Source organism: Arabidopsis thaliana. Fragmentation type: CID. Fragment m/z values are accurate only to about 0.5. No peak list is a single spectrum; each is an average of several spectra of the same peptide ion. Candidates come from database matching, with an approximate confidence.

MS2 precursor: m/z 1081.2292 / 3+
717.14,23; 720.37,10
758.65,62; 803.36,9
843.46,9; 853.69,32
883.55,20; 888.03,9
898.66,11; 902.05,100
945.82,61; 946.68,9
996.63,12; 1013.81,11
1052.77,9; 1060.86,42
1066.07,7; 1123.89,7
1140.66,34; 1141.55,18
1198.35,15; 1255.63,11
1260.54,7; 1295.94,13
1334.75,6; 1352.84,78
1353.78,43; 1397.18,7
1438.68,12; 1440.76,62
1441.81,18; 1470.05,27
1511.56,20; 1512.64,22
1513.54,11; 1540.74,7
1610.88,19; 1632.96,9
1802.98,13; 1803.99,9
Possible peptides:
1) [+304.2054]-NTLAGHSGYLNTVAVSPDGSLC[+57.0215]ASGGK[+304.2054] [fairly high, 90%]
Chemical formula: C124[13C]14H225N39[15N]2O46S
Calculated mass: 3240.6658 Da
Protein's organism: Arabidopsis thaliana
Residues the ladder does not order: N1-H6, S7-N11, T12-V13, A14-V15, G19-S20, C22-A23, S24-K27
What each peak is: 717.14 [b(11)(2+)], 720.37 [y(12)(2+)], 843.46 [b(14)-H2O(2+)], 883.55 [y(6)], 898.66 [b(6)], 902.05 [b(15)(2+)], 945.82 [b(16)(2+)], 996.63 [y(7)], 1123.89 [b(20)(2+)], 1140.66 [y(9)], 1141.55 [y(9) M+1], 1255.63 [y(10)], 1295.94 [b(23)(2+)], 1334.75 [y(11)-H2O], 1352.84 [y(11)], 1353.78 [y(11) M+1], 1632.96 [b(13)], 1802.98 [b(15)], 1803.99 [b(15) M+1]